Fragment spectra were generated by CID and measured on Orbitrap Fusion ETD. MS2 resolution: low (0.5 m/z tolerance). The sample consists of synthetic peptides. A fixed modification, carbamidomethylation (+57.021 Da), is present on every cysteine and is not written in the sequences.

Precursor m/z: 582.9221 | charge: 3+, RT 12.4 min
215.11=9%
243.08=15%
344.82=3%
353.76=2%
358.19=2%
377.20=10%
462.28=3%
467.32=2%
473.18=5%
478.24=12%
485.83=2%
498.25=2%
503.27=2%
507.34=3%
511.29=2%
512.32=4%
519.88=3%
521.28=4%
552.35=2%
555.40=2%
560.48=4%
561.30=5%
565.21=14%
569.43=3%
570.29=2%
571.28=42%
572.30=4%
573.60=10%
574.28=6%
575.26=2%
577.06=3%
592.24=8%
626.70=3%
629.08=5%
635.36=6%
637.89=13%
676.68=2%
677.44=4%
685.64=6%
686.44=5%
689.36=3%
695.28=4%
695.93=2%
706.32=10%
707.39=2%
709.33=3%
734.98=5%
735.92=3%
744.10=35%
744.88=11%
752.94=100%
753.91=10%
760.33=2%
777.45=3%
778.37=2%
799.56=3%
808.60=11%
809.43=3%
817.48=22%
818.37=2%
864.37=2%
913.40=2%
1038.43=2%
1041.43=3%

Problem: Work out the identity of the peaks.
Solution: 377.20 is y3 +SDR; 478.24 is y4 +T; 592.24 is y5 +N; 706.32 is y6 +N; 777.45 is y7 +A; 864.37 is y8 +S; 1038.43 is y10 +SS; 519.88 is y10(2+); 637.89 is y12(2+) +VH; 695.28 is y13(2+) +D; 752.94 is y14(2+) +D; 817.48 is y15(2+) +E; 243.08 is b2 +LE; 358.19 is b3 +D; 473.18 is b4 +D; 709.33 is b6 +VH; 485.83 is b9(2+) +SSS; 1041.43 is b10 +A; 521.28 is b10(2+); 635.36 is b12(2+) +NN; 574.28 is y5-H2O; 744.10 is y14-H2O(2+); 808.60 is y15-H2O(2+); 215.11 is a2; 575.26 is y5-H2O isotope; 707.39 is y6 isotope

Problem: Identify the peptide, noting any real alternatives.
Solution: LEDDVHSSSANNTSDR
Assignment confidence: near certain

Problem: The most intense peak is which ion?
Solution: m/z 752.94 is identified as y14(2+), representing the last 14 residues (DDVHSSSANNTSDR), charge 2+.

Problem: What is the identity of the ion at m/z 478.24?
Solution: Peak at m/z 478.24, assigned y4: the last 4 residues (TSDR), charge 1+.

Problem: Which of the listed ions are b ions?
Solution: b2, b3, b4, b6, b9, b10 and b12.